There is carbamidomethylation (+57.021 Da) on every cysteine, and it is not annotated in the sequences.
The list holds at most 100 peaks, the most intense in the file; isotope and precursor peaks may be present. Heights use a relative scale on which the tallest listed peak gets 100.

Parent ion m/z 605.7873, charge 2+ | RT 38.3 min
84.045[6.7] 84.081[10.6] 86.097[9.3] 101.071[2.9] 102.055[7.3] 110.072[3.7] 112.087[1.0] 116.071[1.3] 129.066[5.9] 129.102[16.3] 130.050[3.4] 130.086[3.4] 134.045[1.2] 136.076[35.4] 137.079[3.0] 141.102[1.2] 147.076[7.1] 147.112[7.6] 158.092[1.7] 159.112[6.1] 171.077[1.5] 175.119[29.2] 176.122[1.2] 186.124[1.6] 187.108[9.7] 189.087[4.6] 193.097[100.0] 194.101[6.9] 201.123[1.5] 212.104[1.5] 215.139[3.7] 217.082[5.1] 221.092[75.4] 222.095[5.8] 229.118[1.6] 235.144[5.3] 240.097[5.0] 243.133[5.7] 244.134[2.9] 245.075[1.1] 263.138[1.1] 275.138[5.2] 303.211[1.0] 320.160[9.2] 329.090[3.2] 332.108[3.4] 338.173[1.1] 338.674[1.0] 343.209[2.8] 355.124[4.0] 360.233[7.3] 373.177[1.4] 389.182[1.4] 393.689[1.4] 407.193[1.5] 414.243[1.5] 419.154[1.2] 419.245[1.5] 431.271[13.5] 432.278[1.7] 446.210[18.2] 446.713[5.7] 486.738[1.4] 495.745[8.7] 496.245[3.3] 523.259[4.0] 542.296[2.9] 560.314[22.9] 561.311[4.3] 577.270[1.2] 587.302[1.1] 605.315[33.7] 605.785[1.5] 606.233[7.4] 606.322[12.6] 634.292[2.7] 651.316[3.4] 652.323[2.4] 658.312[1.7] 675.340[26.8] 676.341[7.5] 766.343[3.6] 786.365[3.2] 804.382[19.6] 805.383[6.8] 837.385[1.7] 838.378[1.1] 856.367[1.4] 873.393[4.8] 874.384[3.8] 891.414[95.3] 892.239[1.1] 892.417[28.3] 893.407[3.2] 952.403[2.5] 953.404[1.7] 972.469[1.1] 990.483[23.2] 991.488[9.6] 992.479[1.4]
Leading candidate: GYVSEDEAGKR
Chance of being right: 99%
Calculated mass: 1209.5626 Da; Share of listed intensity explained: 77%; Bonds covered: 10 of 10; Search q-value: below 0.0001; From protein: NADPH-protochlorophyllide oxidoreductase (LOC100785637, A0A0R4J4S6); Residues: 335-345
Peak assignments: y1 +R = 175.119; y2 +K = 303.211; y3 +G = 360.233; y4 +A = 431.271; y5 +E = 560.314; y6 +D = 675.340; y6^2 = 338.173; y7 +E = 804.382; y8 +S = 891.414; y8^2 = 446.210; y9 +V = 990.483; y9^2 = 495.745; y10^2 +Y = 577.270; b2 +GY = 221.092; b3 +V = 320.160; b4 +S = 407.193; y1-NH3 = 158.092; y3-NH3 = 343.209; y4-NH3 = 414.243; y6-NH3 = 658.312; y7-H2O = 786.365; y7-H2O^2 = 393.689; y8-NH3 = 874.384; y9-H2O = 972.469; y9-H2O^2 = 486.738; b4-H2O = 389.182; a2 = 193.097; precursor^2 = 605.785; internal AG-CO = 101.071; internal AG = 129.066; internal VS-CO = 159.112; internal GK = 186.124; internal VS = 187.108; internal SE-CO = 189.087; internal SE = 217.082; internal YV-CO = 235.144; internal ED = 245.075; internal YV = 263.138; internal SED = 332.108; imm. E-H2O = 84.045; imm. K-NH3 = 84.081; imm. E = 102.055; imm. R-NH3 = 112.087; imm. Y = 136.076; imm. Y isotope = 137.079; y1 isotope = 176.122; a2 isotope = 194.101; b2 isotope = 222.095; y4 isotope = 432.278; y8^2 isotope = 446.713; y9^2 isotope = 496.245; y6 isotope = 676.341; y7 isotope = 805.383; y8 isotope = 892.417; y9 isotope = 991.488
Probable co-eluting peptide: EQDADQSNFR, charge 2, m/z 605.26; its peaks: y4 = 523.259; y5 = 651.316; y6 = 766.343; y7 = 837.385; y8 = 952.403

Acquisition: The origin of the sample is Glycine max. The sample: material: leaf; setting: growth chamber, vermiculite; time: 28 days after planting. Proteolytic enzyme: trypsin. Acquisition instrument: Q Exactive HF.